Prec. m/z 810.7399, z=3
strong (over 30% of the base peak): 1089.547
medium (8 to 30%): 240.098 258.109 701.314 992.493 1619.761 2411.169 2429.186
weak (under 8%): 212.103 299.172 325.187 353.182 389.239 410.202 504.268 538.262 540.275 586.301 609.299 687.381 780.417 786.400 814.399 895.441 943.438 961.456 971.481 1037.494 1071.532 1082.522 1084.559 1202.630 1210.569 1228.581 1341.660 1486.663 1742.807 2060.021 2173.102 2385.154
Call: EQLGQAEDKTQLPPDYIDLEK 0.90
Elemental formula: C106H168N26O39
Calculated mass: 2429.1962 Da
Precursor error: +0.7 ppm
Intensity explained: 66%
Order not fixed by the main ion series: E1-Q2, G4-Q11, Y16-I17, L19-K21
Labelled peaks: 389.239 -> y3, 504.268 -> y4, 780.417 -> y6, 895.441 -> y7, 992.493 -> y8, 1089.547 -> y9, 1202.630 -> y10, 2060.021 -> y18, 2173.102 -> y19, 258.109 -> b2, 1228.581 -> b11, 1341.660 -> b12, 1071.532 -> y9-H2O, 240.098 -> b2-H2O, 353.182 -> b3-H2O, 410.202 -> b4-H2O, 538.262 -> b5-H2O, 609.299 -> b6-H2O, 1210.569 -> b11-H2O, 299.172 -> QLG internal, 701.314 -> PPDYID internal

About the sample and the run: Material from Verticillium dahliae JR2 was analysed. Sample conditions: strain: JR2; material: mycelium; medium: simulated xylem medium; time: 2 days; extract: GFP pull-down eluate. Protease for the digest: trypsin. Tandem mass spectra were obtained on Q Exactive HF. Fragments with a clear isotope pattern were recalculated as singly charged ions.